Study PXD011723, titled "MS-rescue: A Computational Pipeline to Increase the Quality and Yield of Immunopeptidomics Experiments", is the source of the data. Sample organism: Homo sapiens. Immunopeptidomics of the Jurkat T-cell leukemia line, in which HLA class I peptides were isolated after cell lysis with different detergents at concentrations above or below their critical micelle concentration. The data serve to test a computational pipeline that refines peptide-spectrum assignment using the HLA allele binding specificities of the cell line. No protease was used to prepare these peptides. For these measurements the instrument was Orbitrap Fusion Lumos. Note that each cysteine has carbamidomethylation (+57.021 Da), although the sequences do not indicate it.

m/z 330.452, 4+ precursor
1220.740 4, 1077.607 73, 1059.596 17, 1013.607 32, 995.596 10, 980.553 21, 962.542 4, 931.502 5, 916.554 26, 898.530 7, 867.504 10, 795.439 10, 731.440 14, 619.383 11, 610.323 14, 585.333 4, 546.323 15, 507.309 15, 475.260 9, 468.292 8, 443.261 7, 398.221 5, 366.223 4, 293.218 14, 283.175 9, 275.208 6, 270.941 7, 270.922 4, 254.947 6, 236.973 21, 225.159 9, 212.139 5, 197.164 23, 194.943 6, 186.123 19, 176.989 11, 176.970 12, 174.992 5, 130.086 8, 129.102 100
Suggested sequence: KLPGKGKSTM(ox)KK
Match confidence: 0.90
PTMs: oxidation on M10
Calculated monoisotopic mass: 1317.7802 Da
Protein: Heterochromatin protein 1-binding protein 3 (HP1BP3, Q5SSJ5)
Residues: 536-547
Observed mass: 1317.779 Da
Order taken from the database: K1-L2, G4-K5, G6-K7, S8-M10
Peaks accounted for:
129.102,y1-H2O
130.086,y1-NH3
225.159,b2-NH3
275.208,y2
283.175,int. PGK
366.223,y7-CH4SO^2
398.221,y7^2
468.292,int. PGKGK
546.323,y5-CH4SO
610.323,y5
731.440,y7-CH4SO
795.439,y7
916.554,y9-CH4SO
962.542,y9-H2O
980.553,y9
1013.607,y10-CH4SO
1059.596,y10-H2O
1077.607,y10